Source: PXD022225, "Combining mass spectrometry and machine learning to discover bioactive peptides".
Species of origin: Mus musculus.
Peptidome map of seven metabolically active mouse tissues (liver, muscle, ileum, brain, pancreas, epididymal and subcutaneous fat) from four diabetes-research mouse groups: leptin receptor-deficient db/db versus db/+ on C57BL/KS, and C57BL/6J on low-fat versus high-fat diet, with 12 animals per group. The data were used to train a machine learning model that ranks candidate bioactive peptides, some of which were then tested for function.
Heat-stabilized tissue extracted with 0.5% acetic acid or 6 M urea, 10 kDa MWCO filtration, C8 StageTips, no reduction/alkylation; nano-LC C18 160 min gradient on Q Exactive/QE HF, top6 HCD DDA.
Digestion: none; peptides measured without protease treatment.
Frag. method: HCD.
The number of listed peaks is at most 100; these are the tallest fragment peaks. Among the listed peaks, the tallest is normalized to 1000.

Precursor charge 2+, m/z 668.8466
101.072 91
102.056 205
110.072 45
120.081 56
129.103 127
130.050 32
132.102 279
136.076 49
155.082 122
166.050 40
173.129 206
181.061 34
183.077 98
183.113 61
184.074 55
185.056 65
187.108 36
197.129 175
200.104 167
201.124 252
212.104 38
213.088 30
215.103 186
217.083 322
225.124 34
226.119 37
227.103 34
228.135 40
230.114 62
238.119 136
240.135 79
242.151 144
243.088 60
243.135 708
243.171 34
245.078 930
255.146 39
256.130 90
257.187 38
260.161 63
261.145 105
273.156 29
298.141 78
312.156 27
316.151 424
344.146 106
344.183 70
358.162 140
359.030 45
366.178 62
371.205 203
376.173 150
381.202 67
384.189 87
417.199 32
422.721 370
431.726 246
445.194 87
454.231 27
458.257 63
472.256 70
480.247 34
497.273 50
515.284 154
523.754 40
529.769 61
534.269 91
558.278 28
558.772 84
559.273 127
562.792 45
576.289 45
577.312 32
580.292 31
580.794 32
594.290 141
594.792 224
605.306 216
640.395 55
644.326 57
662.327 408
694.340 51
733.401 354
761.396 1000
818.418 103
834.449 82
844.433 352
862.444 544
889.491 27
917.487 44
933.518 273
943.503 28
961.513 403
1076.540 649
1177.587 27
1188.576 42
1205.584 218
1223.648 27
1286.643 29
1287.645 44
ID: RVDYAGVTVDEL (secure)
Intensity explained: 73% | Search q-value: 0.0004 | From protein: Phosphatidylethanolamine-binding protein 1 (Pebp1, P70296) | Location: 26-37 | Observed mass: 1335.679 Da
Annotated peaks:
102.056: immonium E
132.102: y1
136.076: immonium Y
173.129: internal VT-CO
183.113: internal VT-H2O
187.108: internal VD-CO
201.124: internal VT
215.103: internal VD
217.083: internal DE-CO
228.135: internal AGV
243.135: y2-H2O
245.078: internal DE
261.145: y2
298.141: internal TVD-H2O
316.151: internal TVD
344.146: internal VDE
358.162: y3-H2O
371.205: b3
376.173: y3
381.202: b7++
422.721: b8-H2O++
431.726: b8++
445.194: internal TVDE
472.256: b9-H2O++
529.769: b10-H2O++
534.269: b4
558.278: y5-H2O
576.289: y5
577.312: a5
594.290: b11-H2O++
605.306: b5
662.327: b6
733.401: a7
761.396: b7
834.449: a8
844.433: b8-H2O
862.444: b8
933.518: a9
943.503: b9-H2O
961.513: b9
1076.540: b10
1177.587: a11
1205.584: b11